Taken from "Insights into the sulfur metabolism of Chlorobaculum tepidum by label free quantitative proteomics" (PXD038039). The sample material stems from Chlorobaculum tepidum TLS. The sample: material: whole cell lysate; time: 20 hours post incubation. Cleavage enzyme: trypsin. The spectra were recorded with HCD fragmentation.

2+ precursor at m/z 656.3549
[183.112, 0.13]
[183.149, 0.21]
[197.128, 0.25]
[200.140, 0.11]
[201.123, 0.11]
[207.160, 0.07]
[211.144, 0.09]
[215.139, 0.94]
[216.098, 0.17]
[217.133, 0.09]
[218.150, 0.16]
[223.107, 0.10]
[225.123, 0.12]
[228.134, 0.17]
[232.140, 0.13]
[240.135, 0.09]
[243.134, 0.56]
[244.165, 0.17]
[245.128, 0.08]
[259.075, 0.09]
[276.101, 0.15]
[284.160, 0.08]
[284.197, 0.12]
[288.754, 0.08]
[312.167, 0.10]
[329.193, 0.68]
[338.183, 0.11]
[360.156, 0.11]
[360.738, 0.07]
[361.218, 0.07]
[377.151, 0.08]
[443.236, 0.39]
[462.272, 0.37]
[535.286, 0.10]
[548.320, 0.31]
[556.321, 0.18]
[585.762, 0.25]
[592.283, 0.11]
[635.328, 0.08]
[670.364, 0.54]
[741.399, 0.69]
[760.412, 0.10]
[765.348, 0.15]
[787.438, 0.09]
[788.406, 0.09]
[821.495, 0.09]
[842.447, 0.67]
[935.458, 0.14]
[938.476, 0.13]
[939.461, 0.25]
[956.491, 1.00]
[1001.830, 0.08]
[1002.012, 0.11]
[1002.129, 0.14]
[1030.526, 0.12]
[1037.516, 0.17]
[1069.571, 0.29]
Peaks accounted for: 200.14 -> internal-LN-CO, 215.14 -> a2, 216.10 -> internal-NT, 225.12 -> b2-H2O, 228.13 -> internal-LN, 232.14 -> y2, 243.13 -> b2, 312.17 -> y3-NH3, 329.19 -> y3, 443.24 -> y4, 535.29 -> y10++, 556.32 -> y5, 670.36 -> y6, 741.40 -> y7, 842.45 -> y8, 938.48 -> y9-H2O, 939.46 -> y9-NH3, 956.49 -> y9, 1069.57 -> y10
Best hit: ELLNTANLNPGR, 99%
PTMs: none
Formula: C55H94N18O19
Cleavages seen: 9 of 11
Organism: Chlorobaculum tepidum
Probably co-isolated: SGYQRPVIEGGQM(+15.99)PIYR, 3+, precursor 656.33. Ions: 338.18 -> y2, 548.32 -> y4, 592.28 -> b5, 788.41 -> b7, 1030.53 -> b9